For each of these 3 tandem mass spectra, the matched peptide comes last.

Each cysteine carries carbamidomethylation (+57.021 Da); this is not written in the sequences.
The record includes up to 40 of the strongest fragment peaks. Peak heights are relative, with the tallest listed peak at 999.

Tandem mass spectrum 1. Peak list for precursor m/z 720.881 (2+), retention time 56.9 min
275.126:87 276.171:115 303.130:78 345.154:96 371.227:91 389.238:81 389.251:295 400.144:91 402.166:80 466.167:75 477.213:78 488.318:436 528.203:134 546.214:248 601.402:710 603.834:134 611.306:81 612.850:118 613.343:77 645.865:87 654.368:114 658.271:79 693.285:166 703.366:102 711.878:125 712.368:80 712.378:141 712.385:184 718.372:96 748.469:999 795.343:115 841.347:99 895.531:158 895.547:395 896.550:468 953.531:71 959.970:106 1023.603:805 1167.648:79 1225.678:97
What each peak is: {"y2 +TR": 276.171, "y3 +L": 389.251, "y4 +V": 488.318, "y5 +I": 601.402, "y6 +F": 748.469, "y7 +F": 895.547, "y8 +Q": 1023.603, "y10 +GS": 1167.648, "y11^2 +G": 612.850, "b6": 546.214, "b7 +F": 693.285, "y11-18^2": 603.834, "y12-18^2": 654.368, "b5-18": 400.144, "b6-18": 528.203, "precursor-18^2": 711.878, "precursor-17^2": 712.368, "internal-TGGS": 303.130, "precursor-18^2 M+1": 712.378, "precursor-18^2 M+1": 712.385}
Candidates, best first: {"DTGGSQFFIVLTR": "high"}
Mods: none
Bonds covered: 9 of 12
Measured neutral mass: 1439.747 Da
Residues the ladder does not order: D1-T2, G4-S5, T12-R13

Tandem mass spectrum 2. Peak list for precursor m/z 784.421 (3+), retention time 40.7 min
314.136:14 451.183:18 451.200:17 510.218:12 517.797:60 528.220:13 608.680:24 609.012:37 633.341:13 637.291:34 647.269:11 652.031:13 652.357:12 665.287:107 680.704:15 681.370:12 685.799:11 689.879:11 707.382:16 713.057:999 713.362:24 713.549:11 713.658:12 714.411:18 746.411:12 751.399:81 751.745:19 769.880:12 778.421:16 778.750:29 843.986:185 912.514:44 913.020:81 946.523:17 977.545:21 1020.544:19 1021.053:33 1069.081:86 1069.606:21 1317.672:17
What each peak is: {"y9^2": 517.797, "y15^2": 843.986, "y16^2 +H": 912.514, "y18^2 +SE": 1020.544, "y18^3": 680.704, "y19^2 +P": 1069.081, "y19^3": 713.057, "y20^3 +D": 751.399, "b5": 528.220, "b6 +H": 665.287, "b12": 1317.672, "y8-17": 946.523, "b5-18": 510.218, "b6-18": 647.269, "a6": 637.291, "precursor-18^3": 778.421, "precursor-17^3": 778.750, "internal-PSE": 314.136, "y16^2 M+1": 913.020, "y18^2 M+1": 1021.053}
Candidates, best first: {"VDPSEHPVLLTEAPLNPRPNR": "fairly high"}
Mods: none
Bonds covered: 6 of 20
Measured neutral mass: 2350.241 Da
Residues the ladder does not order: S4-E5, P7-E12, A13-R21

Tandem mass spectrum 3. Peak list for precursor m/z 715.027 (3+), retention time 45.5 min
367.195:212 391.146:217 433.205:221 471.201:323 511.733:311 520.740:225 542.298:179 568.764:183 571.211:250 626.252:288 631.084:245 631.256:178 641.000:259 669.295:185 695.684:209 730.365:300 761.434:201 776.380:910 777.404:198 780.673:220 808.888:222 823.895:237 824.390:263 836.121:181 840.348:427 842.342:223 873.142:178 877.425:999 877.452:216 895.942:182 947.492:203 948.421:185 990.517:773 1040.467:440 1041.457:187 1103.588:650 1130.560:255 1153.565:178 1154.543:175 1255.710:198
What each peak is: {"y4": 433.205, "y7 +ETL": 776.380, "y8 +T": 877.425, "y9 +I": 990.517, "y10 +I": 1103.588, "b6": 626.252, "b8 +VD": 840.348, "b9^2 +T": 471.201, "b10 +V": 1040.467, "b10^2": 520.740, "b11 +I": 1153.565, "b10-18^2": 511.733, "b11-17^2": 568.764}
Candidates, best first: {"HSENGTVDTVIITETLDGNK": "fairly high"}
Mods: none
Bonds covered: 8 of 19
Measured neutral mass: 2142.059 Da
Residues the ladder does not order: H1-T6, V7-D8, E14-L16, D17-K20

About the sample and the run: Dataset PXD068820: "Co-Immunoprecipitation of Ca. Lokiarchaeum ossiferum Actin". The sample is from Candidatus Lokiarchaeum ossiferum. Experimental condition: material: formaldehyde-crosslinked cell lysate; treatment: anti-Lokiactin antibody pull-down; extract: immunoprecipitation, on-bead digest. Protein cleavage by trypsin. Source instrument: timsTOF HT.